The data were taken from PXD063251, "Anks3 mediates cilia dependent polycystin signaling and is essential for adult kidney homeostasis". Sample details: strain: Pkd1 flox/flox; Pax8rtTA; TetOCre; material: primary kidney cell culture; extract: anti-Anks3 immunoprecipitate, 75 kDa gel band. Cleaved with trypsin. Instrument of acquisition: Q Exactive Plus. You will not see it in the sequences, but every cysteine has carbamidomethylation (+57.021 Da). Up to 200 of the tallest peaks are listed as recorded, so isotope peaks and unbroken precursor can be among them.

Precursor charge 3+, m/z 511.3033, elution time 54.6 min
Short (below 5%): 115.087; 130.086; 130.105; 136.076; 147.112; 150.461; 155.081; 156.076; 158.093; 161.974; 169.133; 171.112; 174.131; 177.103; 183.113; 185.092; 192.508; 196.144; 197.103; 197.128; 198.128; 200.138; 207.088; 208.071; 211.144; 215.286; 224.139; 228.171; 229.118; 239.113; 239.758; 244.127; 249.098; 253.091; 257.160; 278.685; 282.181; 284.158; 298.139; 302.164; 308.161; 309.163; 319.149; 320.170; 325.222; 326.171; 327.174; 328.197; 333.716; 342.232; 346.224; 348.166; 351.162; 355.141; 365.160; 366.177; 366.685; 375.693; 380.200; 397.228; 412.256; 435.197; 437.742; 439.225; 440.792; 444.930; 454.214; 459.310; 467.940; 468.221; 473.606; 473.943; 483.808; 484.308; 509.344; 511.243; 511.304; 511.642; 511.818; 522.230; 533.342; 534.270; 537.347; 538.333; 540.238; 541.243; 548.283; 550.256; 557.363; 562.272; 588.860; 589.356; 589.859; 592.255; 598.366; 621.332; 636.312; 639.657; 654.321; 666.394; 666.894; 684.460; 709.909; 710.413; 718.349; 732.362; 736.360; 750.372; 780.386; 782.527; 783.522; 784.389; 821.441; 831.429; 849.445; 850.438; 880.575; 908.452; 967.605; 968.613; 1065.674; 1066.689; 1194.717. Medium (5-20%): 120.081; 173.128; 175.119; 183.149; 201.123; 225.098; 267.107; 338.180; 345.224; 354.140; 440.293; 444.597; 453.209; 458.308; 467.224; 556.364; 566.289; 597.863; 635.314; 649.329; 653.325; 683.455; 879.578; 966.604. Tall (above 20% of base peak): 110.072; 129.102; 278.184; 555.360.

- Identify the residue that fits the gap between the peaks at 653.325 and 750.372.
  Here the gap is 97.047, a match for proline (P) with its residue mass of 97.053.

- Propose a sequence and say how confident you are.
  ISHEVSPVKPIAVR (confidence 99%)

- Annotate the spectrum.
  [(110.072, "H immonium"), (158.093, "y1-NH3"), (169.133, "int(PV-CO)"), (171.112, "int(AV)"), (173.128, "a2"), (174.131, "a2 M+1"), (175.119, "y1"), (183.113, "b2-H2O"), (183.149, "int(PI-CO)"), (185.092, "int(SP)"), (197.103, "int(SH-CO)"), (197.128, "int(PV)"), (201.123, "b2"), (207.088, "int(SH-H2O)"), (211.144, "int(PI)"), (225.098, "int(SH)"), (228.171, "int(VK)"), (229.118, "int(EV)"), (239.113, "int(HE-CO)"), (249.098, "int(HE-H2O)"), (257.160, "y2-NH3"), (267.107, "int(HE)"), (278.184, "y5++"), (278.685, "y5++ M+1"), (282.181, "int(PIA)"), (284.158, "int(VSP)"), (320.170, "b3-H2O"), (325.222, "int(PVK)"), (328.197, "y3-NH3"), (333.716, "y6-NH3++"), (338.180, "b3"), (342.232, "y6++"), (345.224, "y3"), (346.224, "y3 M+1"), (348.166, "int(HEV-H2O)"), (354.140, "int(SHE)"), (355.141, "int(SHE) M+1"), (366.177, "int(HEV)"), (366.685, "b7-H2O++"), (375.693, "b7++"), (412.256, "int(SPVK)"), (440.293, "y8++"), (440.792, "y8++ M+1"), (444.597, "y12+++"), (444.930, "y12+++ M+1"), (453.209, "int(SHEV)"), (454.214, "int(SHEV) M+1"), (458.308, "y4"), (459.310, "y4 M+1"), (467.224, "b4"), (473.606, "y13+++"), (473.943, "y13+++ M+1"), (483.808, "y9++"), (484.308, "y9++ M+1"), (511.304, "precursor+++"), (511.642, "precursor+++ M+1"), (533.342, "y10++"), (538.333, "y5-NH3"), (548.283, "b5-H2O"), (555.360, "y5"), (556.364, "y5 M+1"), (557.363, "y5 M+2"), (566.289, "b5"), (588.860, "y11-H2O++"), (589.356, "y11-H2O++ M+1"), (589.859, "y11-H2O++ M+2"), (597.863, "y11++"), (598.366, "y11++ M+1"), (635.314, "b6-H2O"), (636.312, "b6-H2O M+1"), (653.325, "b6"), (666.394, "y12++"), (666.894, "y12++ M+1"), (683.455, "y6"), (684.460, "y6 M+1"), (709.909, "y13++"), (710.413, "y13++ M+1"), (732.362, "b7-H2O"), (750.372, "b7"), (782.527, "y7"), (831.429, "b8-H2O"), (849.445, "b8"), (879.578, "y8"), (880.575, "y8 M+1"), (966.604, "y9"), (967.605, "y9 M+1"), (968.613, "y9 M+2"), (1065.674, "y10"), (1194.717, "y11")]